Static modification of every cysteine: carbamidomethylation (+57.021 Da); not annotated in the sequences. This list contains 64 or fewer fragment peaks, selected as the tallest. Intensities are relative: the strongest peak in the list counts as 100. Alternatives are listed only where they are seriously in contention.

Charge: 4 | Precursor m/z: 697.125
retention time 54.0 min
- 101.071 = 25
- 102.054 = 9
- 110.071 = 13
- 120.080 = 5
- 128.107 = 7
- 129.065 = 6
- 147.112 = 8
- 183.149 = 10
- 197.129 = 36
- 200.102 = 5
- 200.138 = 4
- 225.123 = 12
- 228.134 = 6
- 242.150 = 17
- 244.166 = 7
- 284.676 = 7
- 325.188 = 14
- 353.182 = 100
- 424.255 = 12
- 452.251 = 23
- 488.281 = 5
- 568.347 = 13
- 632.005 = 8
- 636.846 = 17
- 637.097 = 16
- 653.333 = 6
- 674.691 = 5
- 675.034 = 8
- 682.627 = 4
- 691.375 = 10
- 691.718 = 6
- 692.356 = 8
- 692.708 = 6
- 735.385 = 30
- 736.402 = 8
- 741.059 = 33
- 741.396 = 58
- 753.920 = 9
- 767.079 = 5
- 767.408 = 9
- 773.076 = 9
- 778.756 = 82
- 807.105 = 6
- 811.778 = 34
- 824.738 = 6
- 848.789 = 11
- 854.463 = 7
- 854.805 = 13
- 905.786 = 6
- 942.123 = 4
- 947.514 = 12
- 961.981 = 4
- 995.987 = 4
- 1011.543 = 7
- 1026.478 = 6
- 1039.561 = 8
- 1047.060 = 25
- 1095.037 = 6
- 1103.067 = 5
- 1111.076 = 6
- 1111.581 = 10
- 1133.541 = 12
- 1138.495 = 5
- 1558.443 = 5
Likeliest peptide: (-17.03)-QIQVLQAQLQRLHIDTENLREEK (highly likely)
Chemical formula: C120H201N37O39 | Calculated mass: 2784.4882 Da | Intensity explained: 68% | Bonds covered: 9 of 22 | Source protein: Sarcolemmal membrane-associated protein (SLMAP, Q14BN4) | Protein positions: 544-566 | Taxon: Homo sapiens | Precursor neutral mass: 2784.471 Da | Residues whose order the peaks leave open: Q1-I2, L9-I14, D15-E22
Fragment annotation: 101.071 (imm Q), 102.054 (imm E), 110.071 (imm H), 147.112 (y1), 197.129 (a2), 200.102 (QA internal), 200.138 (QV-CO internal), 225.123 (b2), 228.134 (QV internal), 242.150 (IQ internal), 325.188 (a3), 353.182 (b3), 424.255 (a4), 452.251 (b4), 632.005 (y15^3), 674.691 (y16^3), 741.059 (y18^3), 741.396 (y18^3+i), 778.756 (y19^3), 811.778 (y20^3), 854.463 (y21^3), 854.805 (y21^3+i), 947.514 (y15^2), 1011.543 (y16^2), 1047.060 (y17^2), 1111.076 (y18^2), 1111.581 (y18^2+i), 1133.541 (y9)

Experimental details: In terms of species, the sample is from Homo sapiens. Peptides were generated by digestion with trypsin. Dissociation method: HCD.